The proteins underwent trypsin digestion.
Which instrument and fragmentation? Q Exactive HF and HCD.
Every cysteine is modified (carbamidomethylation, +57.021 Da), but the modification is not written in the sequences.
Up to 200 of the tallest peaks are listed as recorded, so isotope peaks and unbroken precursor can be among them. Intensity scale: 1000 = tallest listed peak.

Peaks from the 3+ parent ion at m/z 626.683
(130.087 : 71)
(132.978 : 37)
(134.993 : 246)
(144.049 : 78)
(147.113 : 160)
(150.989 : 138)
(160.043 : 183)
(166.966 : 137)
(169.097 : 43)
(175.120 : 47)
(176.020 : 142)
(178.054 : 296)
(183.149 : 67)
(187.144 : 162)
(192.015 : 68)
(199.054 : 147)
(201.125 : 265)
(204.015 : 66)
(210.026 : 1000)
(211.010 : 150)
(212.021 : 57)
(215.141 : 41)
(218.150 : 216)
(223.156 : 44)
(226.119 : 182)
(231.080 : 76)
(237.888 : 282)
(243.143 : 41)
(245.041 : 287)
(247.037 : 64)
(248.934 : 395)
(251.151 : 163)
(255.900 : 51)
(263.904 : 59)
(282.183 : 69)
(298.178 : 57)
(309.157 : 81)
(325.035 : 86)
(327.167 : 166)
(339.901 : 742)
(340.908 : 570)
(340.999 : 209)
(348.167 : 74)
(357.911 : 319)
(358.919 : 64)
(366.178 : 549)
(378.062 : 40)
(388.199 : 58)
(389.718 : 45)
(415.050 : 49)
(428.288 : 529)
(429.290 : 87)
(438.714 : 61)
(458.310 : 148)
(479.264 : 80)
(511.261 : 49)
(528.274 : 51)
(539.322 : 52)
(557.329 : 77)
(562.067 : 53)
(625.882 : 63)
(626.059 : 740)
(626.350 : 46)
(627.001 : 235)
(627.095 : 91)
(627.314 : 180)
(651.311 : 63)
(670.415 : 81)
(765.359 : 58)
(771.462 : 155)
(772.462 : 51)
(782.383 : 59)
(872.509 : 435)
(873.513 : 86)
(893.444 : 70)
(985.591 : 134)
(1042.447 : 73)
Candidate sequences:
- DIHLGDNKLTTIEPLAK (near certain, 99%)
Chemical formula: C83H140N22O27 | Backbone bonds with an ion: 12 of 16 | Neutral mass: 1877.027 Da | Order not shown by the fragments: D1-H3, G5-D6, P14-L15
Marked peaks:
147.113,y1
218.150,y2
428.288,y4
557.329,y5
670.415,y6
771.462,y7
872.509,y8
985.591,y9
366.178,b3
479.264,b4
651.311,b6
765.359,b7
893.444,b8
130.087,y1-NH3
539.322,y5-H2O
348.167,b3-H2O
438.714,b8-NH3 2+
201.125,a2
282.183,int. PLA
429.290,y4 iso1
772.462,y7 iso1
873.513,y8 iso1